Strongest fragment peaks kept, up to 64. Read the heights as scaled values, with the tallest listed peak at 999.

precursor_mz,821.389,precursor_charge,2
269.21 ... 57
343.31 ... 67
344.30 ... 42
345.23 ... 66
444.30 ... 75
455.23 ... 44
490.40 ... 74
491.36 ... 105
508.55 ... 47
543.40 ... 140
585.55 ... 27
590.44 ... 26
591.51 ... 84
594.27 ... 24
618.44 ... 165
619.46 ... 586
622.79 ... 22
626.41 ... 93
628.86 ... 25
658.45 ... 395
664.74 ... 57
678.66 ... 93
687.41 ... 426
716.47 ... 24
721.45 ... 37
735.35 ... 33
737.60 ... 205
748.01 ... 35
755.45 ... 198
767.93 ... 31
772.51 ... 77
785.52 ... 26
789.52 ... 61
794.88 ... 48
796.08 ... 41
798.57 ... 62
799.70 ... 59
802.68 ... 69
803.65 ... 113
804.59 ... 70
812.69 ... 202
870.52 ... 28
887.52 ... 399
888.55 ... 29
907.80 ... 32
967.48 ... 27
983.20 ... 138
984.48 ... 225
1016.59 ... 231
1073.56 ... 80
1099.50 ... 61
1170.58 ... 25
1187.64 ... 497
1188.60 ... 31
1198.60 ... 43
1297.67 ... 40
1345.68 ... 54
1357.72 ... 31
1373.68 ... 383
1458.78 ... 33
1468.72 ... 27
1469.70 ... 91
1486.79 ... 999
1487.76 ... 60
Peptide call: (+229.16)-DVVDNDEGNWLH (99%)
Mods: a TMT 6/10/11-plex tag on the N-terminus; Intensity explained: 61%; Protein's organism: Homo sapiens; Termini: one end was not made by the enzyme
Interpreted peaks: [(1486.79, "b11"), (1187.64, "b9"), (887.52, "b6"), (658.45, "b4"), (1373.68, "b10"), (1016.59, "b7"), (984.48, "y8"), (812.69, "p-H2O 2+"), (755.45, "y6 or b5-NH3"), (543.40, "b3"), (626.41, "y5"), (1469.70, "b11-NH3"), (1073.56, "b8"), (772.51, "b5"), (444.30, "b2"), (345.23, "b1"), (1099.50, "y9"), (1487.76, "b11 iso1"), (269.21, "y2"), (1345.68, "a10"), (455.23, "y3"), (1198.60, "y10"), (1297.67, "y11"), (1458.78, "a11"), (1188.60, "b9 iso1"), (888.55, "b6 iso1"), (967.48, "y8-NH3"), (1468.72, "b11-H2O"), (1170.58, "b9-NH3")]

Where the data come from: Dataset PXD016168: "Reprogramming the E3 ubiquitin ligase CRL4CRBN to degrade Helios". Sample species: Homo sapiens. Sample conditions: run type: fraction series; strain: Jurkat; material: cells; health: T-cell acute lymphoblastic leukemia cell line; time: 4 hours; tmt channels: vehicle (DMSO) x3, ALV1 1 µM, ALV2 1 µM; fraction: 23. Digest: trypsin. The instrument was Orbitrap Fusion Lumos, and the fragmentation method was CID. Fragment tolerance: 0.5 m/z.